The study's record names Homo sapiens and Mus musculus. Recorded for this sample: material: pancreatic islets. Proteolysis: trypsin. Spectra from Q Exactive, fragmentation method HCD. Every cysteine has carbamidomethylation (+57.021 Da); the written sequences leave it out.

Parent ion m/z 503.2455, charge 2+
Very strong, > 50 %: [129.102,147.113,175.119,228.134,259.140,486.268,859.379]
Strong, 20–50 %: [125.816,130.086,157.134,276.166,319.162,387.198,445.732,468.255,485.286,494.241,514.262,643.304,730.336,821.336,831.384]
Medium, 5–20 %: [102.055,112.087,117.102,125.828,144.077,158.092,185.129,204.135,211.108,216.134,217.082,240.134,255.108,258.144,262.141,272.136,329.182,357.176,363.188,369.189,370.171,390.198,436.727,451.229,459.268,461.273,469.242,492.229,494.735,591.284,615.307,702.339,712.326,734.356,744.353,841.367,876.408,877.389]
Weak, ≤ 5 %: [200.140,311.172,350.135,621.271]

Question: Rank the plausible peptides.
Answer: DRLEESEK (99%)

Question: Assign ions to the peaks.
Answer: 102.055 E immonium; 112.087 R-NH3 immonium; 129.102 y(1)-H2O; 130.086 y(1)-NH3; 147.113 y(1); 255.108 b(2)-NH3; 258.144 y(2)-H2O; 272.136 b(2); 363.188 y(3); 436.727 y(7)-H2O++; 445.732 y(7)++; 486.268 a(4); 492.229 y(4); 494.241 parent-H2O++; 494.735 parent-NH3++; 514.262 b(4); 615.307 a(5); 621.271 y(5); 643.304 b(5); 702.339 a(6); 712.326 b(6)-H2O; 730.336 b(6); 734.356 y(6); 831.384 a(7); 841.367 b(7)-H2O; 859.379 b(7)

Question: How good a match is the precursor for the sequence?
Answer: From the calculated m/z, 503.2460, an error of -1.0 ppm follows.

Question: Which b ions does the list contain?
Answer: b2, b4, b5, b6 and b7.

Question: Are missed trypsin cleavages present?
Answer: 1: after R2.